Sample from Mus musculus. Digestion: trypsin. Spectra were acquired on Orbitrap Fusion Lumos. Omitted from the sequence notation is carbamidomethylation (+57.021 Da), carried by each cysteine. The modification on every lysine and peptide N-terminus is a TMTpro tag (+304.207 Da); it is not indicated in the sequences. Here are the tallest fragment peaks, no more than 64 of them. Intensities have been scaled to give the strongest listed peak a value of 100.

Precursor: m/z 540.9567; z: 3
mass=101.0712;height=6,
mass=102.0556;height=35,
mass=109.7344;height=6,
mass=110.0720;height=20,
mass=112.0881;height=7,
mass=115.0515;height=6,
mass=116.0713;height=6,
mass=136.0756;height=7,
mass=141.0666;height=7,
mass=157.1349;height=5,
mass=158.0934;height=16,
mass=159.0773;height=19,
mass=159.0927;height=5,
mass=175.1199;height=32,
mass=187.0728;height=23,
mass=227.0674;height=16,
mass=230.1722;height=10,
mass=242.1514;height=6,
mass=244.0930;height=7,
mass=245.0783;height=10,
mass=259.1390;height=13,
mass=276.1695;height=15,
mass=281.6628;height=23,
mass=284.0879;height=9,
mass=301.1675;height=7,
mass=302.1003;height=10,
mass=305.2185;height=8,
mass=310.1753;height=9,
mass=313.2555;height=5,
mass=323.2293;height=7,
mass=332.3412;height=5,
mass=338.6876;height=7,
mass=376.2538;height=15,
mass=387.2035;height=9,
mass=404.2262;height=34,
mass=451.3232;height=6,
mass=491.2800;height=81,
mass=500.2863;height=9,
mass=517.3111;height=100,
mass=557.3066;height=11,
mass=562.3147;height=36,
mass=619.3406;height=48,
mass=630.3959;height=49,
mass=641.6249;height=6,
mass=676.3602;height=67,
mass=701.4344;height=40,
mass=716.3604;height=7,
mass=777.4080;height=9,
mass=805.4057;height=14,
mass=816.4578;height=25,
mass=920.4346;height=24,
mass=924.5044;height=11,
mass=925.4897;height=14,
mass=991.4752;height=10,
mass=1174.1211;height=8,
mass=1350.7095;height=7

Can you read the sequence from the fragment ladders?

The precursor has m/z 540.9567 and charge 3+, which gives a neutral mass of 1619.848 Da.

y ladder as read from the C-terminus, with water plus a proton (19.018) as the base:
y1 175.1199: +156.1021 = R
y2 276.1695: +101.0496 = T
y3 404.2262: +128.0567 = Q
y4 517.3111: +113.0849 = L/I
y5 630.3959: +113.0848 = L/I
y6 701.4344: +71.0385 = A
y7 816.4578: +115.0234 = D
Remainder from the last y ion to MH+: 804.40 = an unassigned stretch

b ions: N-terminus first, starting mass one proton (1.007):
b1 376.2538: +375.2465 = A with the terminal +304.21
b2 491.2800: +115.0262 = D
b3 562.3147: +71.0347 = A
b4 619.3406: +57.0259 = G
b5 676.3602: +57.0196 = G
b6 805.4057: +129.0455 = E
b7 920.4346: +115.0289 = D
b8 991.4752: +71.0406 = A

Result: ADAGGEDAILQTR, 1619.844 Da (calculated). The masses do not tell L from I, so that choice is not read from the ladders.

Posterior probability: 0.99
Matched peaks:
517.3111 → y4+
491.2800 → b2+
676.3602 → b5+
630.3959 → y5+
619.3406 → b4+
701.4344 → y6+
562.3147 → b3+
102.0556 → E immonium
404.2262 → y3+
175.1199 → y1+
816.4578 → y7+
920.4346 → b7+
187.0728 → internal-DA
159.0773 → internal-DA-CO
227.0674 → internal-ED-H2O
158.0934 → y1-NH3+
276.1695 → y2+
376.2538 → b1+
805.4057 → b6+
259.1390 → y2-NH3+
991.4752 → b8+
245.0783 → internal-ED
302.1003 → internal-GED
284.0879 → internal-GED-H2O
500.2863 → y4-NH3+
387.2035 → y3-NH3+
777.4080 → a6+
305.2185 → tag ion
112.0881 → R-NH3 immonium
244.0930 → internal-DAG
115.0515 → internal-GG
101.0712 → Q immonium
242.1514 → internal-LQ